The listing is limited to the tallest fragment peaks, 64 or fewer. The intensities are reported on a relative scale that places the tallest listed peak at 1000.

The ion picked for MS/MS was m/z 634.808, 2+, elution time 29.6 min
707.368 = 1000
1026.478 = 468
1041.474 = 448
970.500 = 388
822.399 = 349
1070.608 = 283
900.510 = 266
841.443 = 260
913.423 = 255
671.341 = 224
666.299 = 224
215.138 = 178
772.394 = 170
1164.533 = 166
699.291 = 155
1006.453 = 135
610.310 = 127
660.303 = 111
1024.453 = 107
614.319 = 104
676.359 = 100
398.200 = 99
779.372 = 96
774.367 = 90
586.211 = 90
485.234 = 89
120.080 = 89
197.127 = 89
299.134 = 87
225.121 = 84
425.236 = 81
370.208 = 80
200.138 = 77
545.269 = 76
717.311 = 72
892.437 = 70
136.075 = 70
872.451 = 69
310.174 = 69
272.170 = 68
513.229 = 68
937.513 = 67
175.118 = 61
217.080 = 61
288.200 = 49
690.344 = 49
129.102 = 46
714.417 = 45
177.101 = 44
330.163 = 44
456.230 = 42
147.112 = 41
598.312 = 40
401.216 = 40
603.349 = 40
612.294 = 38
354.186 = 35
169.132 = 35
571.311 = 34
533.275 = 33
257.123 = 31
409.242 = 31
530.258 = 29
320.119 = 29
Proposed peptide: ELGFDPSNVYK
Assignment confidence: 99%
Modifications: none
Chemical formula: C58H85N13O19
Theoretical neutral mass: 1267.6085 Da
Intensity explained: 36%
Neutral mass: 1267.601 Da
Ions assigned:
| m/z | ion |
|---|---|
| 707.368 | y6 |
| 1026.478 | y9 |
| 822.399 | y7 |
| 215.138 | a2 |
| 610.310 | y5 |
| 398.200 | PSNV internal |
| 485.234 | y8++ |
| 120.080 | imm. F |
| 299.134 | PSN internal |
| 225.121 | b2-H2O |
| 136.075 | imm. Y |
| 310.174 | y2 |
| 690.344 | y6-NH3 |
| 129.102 | y1-H2O |
| 147.112 | y1 |
| 354.186 | y6++ |
| 409.242 | y3 |
| 320.119 | GFD internal |

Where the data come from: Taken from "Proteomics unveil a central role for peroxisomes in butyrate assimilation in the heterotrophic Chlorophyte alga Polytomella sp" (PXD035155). The sample derives from Polytomella sp. SAG 198.80. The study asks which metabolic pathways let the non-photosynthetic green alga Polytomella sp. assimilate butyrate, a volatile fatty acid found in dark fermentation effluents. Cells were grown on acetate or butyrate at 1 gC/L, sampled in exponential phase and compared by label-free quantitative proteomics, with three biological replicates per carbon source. The sample: strain: SAG 198.80; material: cells; medium: HAP medium with acetate (1 gC/L); time: exponential growth phase. The peptides result from digestion with trypsin. Note that the instrument was Q Exactive HF.